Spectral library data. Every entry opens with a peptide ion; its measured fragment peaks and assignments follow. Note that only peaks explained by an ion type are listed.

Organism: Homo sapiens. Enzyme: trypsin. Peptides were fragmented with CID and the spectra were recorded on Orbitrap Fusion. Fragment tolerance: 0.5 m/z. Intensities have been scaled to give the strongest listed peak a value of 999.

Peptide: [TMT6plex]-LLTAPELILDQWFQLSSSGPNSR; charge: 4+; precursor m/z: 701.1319
473.34 419 y4
474.35 103 y4 M+1
484.40 308 b7²⁺
530.32 486 y5
531.29 100 y5 M+1
540.96 999 b8²⁺
557.50 40 b3
590.53 100 y11²⁺
597.53 560 b9²⁺
617.36 386 y6
618.32 90 y6 M+1
628.53 214 b4
629.57 62 b4 M+1
683.45 121 y12²⁺
725.67 75 b5
791.48 162 y8
792.42 70 y8 M+1
805.08 298 y14²⁺
812.21 384 b12²⁺
854.58 229 b6
855.63 45 b6 M+1
861.62 320 y15²⁺
885.65 226 b13²⁺
918.20 121 y16²⁺
949.73 151 b14²⁺ or b7-H2O
967.64 257 b7
968.66 61 b7 M+1
1006.24 160 b15²⁺
1080.79 91 b8
1081.71 46 b8 M+1
Posterior probability: 99%

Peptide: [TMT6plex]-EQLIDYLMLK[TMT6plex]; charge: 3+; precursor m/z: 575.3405
310.78 32 y3²⁺
376.30 495 y1
377.25 101 y1 M+1
471.42 27 y2-H2O
489.41 319 y2
490.36 71 y2 M+1
496.16 82 b6²⁺
552.94 644 b7²⁺
600.35 18 b3
618.46 700 b8²⁺
620.43 217 y3
621.42 55 y3 M+1
675.08 999 b9²⁺
713.52 10 b4
828.48 45 b5
991.59 63 b6
992.57 40 b6 M+1
1104.67 70 b7
1105.60 19 b7 M+1
Posterior probability: 99%

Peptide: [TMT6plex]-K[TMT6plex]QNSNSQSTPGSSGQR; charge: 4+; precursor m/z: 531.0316
344.80 815 y7²⁺
360.20 47 y3
591.29 73 y6
658.00 248 b8-H2O²⁺
666.87 82 b8²⁺
688.32 853 y7
689.38 360 y7 M+1
717.45 999 b9²⁺
Posterior probability: 99%

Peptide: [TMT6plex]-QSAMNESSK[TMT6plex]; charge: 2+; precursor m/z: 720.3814
358.16 198 b1
376.30 162 y1
445.16 146 b2
516.28 288 b3
517.16 135 b3 M+1
550.34 592 y3
647.44 209 b4
679.46 178 y4
680.47 102 y4 M+1
711.56 999 precursor-H2O²⁺
761.46 146 b5
793.36 287 y5
794.34 120 y5 M+1
890.42 449 b6
891.32 202 b6 M+1
924.47 162 y6
995.50 213 y7
1064.59 174 b8 or y8-H2O
1082.54 653 y8
1083.58 285 y8 M+1
Posterior probability: 99%

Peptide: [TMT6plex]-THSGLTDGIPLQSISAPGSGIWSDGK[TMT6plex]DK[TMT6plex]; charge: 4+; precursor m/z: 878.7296
376.29 25 y1
500.04 149 b8²⁺
556.62 186 b9²⁺
725.63 157 b12²⁺ or b5
801.52 865 y19³⁺
825.73 157 b14²⁺
853.30 999 y12²⁺
904.82 117 b16²⁺
932.29 810 y14²⁺
941.50 21 b7
988.96 195 y15²⁺
998.56 24 b8
1032.45 249 y16²⁺
1096.30 105 y17²⁺
1111.66 413 b9
1112.68 264 b9 M+1
1201.48 441 y19²⁺
Posterior probability: 99%